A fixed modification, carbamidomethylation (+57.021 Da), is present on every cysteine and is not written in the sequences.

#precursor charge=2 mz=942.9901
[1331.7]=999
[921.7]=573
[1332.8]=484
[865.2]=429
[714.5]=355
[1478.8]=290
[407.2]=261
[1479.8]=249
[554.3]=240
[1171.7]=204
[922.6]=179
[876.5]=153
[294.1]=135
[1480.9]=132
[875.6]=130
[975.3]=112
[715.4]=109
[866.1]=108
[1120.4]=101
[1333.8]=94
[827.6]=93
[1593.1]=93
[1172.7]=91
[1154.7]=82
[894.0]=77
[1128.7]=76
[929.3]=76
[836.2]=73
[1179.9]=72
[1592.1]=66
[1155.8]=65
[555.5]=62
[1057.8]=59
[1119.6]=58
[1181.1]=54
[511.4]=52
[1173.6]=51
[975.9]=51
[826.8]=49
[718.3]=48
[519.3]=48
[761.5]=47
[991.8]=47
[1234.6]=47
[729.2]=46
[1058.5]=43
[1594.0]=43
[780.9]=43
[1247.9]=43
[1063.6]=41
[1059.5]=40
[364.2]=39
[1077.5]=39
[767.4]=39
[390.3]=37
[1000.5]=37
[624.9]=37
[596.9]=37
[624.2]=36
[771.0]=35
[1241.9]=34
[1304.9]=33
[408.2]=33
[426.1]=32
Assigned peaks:
714.5 → y6+
827.6 → y7+ +I
1119.6 → y9+ +EY
1234.6 → y10+ +D
1331.7 → y11+ +P
1478.8 → y12+ +F
865.2 → y14++ +HL
294.1 → b2+ +[+43.0058]-LH
407.2 → b3+ +L
554.3 → b4+ +F
1058.5 → b8+
1171.7 → b9+ +I
390.3 → b3-NH3+
408.2 → b3+ iso1
715.4 → y6+ iso1
1172.7 → b9+ iso1
1332.8 → y11+ iso1
1479.8 → y12+ iso1
Top candidate: [+43.0058]-LHLFPDEYIPEDILK (high)
PTMs: carbamylation on the N-terminus | Formula: C89H133N19O26 | Theoretical neutral mass: 1883.9669 Da | Error: -0.7 ppm | Explained intensity: 54% | Species: Homo sapiens | Order not fixed by the main ion series: E7-Y8, P10-K15

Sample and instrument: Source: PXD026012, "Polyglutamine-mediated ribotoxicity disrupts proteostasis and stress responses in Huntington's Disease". The study covers Homo sapiens and Mus musculus. Recorded for this sample: method: CID, ion trap MS/MS peak list (MaxQuant). Enzyme: trypsin. The fragment scans are low resolution (about ±0.5 m/z).